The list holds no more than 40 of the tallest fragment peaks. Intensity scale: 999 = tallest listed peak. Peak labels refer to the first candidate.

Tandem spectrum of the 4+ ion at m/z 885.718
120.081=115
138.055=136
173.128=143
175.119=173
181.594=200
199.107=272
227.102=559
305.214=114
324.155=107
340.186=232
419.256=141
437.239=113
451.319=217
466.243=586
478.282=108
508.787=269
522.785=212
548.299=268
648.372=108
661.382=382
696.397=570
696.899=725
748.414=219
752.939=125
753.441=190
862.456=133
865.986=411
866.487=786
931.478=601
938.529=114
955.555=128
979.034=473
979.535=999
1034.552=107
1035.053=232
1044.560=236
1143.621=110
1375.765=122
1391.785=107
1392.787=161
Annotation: 175.12: y1, 955.56: y8, 478.28: y8^2, 1391.79: y12, 696.40: y12^2, 752.94: y13^2, 865.99: y15^2, 979.03: y17^2, 931.48: y24^3, 419.26: b1, 548.30: b2, 661.38: b3, 748.41: b4, 862.46: b5, 938.53: y8-17, 1034.55: y18-17^2, 1044.56: b7-98, 324.16: internal-PEP, 340.19: internal-PEI, 437.24: internal-PEIP, 305.21: cleaved tag, 696.90: y12^2 iso1, 753.44: y13^2 iso1, 866.49: y15^2 iso1, 979.54: y17^2 iso1, 1035.05: y18-17^2 iso1, 1392.79: y12 iso1
Interpretation: [+304.2071]-NELSNS[+79.9663]ILSLQPEPEIPPELPPPRPHVR
Reliability: fairly confident
Chemical formula: C149[13C]7H253N40[15N]2O49P | Intensity explained: 72% | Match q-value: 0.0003 | Organism: Mus musculus

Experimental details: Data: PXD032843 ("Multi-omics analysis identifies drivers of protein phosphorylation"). Source species: Mus musculus. The sample: strain: Collaborative Cross strains (mixed in multiplex); material: heart; treatment: fasted 6 hours; extract: Fe-NTA phosphopeptide enrichment; multiplexed samples: male and female mice of 58 Collaborative Cross strains plus pooled reference. enzyme=trypsin. Note that fragmentation was by HCD.